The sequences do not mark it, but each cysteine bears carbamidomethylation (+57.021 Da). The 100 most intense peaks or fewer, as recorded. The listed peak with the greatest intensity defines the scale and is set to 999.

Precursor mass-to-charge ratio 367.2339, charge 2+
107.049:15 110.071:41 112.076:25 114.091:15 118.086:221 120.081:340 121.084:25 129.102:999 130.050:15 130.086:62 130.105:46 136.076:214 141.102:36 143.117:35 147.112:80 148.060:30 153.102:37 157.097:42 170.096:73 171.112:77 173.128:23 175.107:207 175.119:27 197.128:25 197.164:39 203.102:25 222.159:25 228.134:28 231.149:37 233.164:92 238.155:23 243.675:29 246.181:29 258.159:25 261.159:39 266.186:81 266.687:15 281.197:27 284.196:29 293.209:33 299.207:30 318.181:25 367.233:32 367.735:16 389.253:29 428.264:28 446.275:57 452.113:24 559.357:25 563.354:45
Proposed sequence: IGFKLGV (prob. 0.95)
Modifications: none; Chemical formula: C36H60N8O8; Monoisotopic mass: 732.4534 Da; Precursor error: -0.2 ppm; Explained intensity: 35%; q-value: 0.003; Observed mass: 732.453 Da; Peptide ends: one end was not made by the enzyme
Marked peaks: 118.086 (y1), 120.081 (F immonium), 121.084 (F immonium iso1), 143.117 (a2), 153.102 (b2-H2O), 157.097 (y2-H2O), 171.112 (b2), 175.107 (y2), 299.207 (int KLG), 318.181 (b3), 367.233 (p 2+), 367.735 (p 2+ iso1), 389.253 (int FKL), 428.264 (b4-H2O), 446.275 (b4), 559.357 (b5), 563.354 (y5)

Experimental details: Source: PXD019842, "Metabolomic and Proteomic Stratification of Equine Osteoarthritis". The sample is from Equus caballus. Sample conditions: material: synovial fluid; extract: ProteoMiner depleted. Peptides were generated by digestion with trypsin. The experiment used Q Exactive as its mass spectrometer.